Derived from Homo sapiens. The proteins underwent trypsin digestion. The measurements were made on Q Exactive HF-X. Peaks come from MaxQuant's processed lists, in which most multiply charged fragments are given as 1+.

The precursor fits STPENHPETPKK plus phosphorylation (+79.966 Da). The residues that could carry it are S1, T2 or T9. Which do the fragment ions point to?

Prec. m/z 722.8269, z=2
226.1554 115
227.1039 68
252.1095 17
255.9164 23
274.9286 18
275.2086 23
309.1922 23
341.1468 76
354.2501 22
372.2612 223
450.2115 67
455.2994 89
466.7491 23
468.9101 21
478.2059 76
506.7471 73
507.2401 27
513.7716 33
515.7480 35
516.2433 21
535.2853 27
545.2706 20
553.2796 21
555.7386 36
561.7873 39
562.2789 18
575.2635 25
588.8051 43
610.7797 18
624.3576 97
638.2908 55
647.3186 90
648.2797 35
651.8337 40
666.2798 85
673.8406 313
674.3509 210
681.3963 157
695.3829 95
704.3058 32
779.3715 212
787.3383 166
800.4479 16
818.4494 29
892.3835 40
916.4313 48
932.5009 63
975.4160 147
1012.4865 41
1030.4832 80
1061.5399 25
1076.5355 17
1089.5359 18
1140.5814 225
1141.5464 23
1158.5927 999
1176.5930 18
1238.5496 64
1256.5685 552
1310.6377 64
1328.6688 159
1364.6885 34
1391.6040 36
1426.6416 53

The site is T9, that is, STPENHPET[+79.9663]PKK. On the basis of b6 at 666.2798, y6 at 779.3715 and y10 at 1256.5685, the site that fits is T9, not T2. T9 fits b6 at 666.2798, y6 at 779.3715 and y10 at 1256.5685; the alternative, S1, fails to.

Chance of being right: 99%
Marked peaks: y2 275.2086, y3 372.2612, y4 553.2796, y6 779.3715, y7 916.4313, y8 1030.4832, y10 1256.5685, b6 666.2798, b8 892.3835, y3-H2O 354.2501, y4-H3PO4 455.2994, y6-H3PO4 681.3963, y7-H3PO4 818.4494, y7-NH3²⁺ 450.2115, y8-H3PO4 932.5009, y8-H3PO4²⁺ 466.7491, y9-H3PO4 1061.5399, y10-H3PO4 1158.5927, y10-H2O 1238.5496, b6-H2O 648.2797, b9-H3PO4 975.4160, a6 638.2908, parent-H3PO4²⁺ 673.8406, internal PK 226.1554, internal PE 227.1039, internal NH 252.1095, internal PEN 341.1468, internal PENH 478.2059, internal PENHPE 704.3058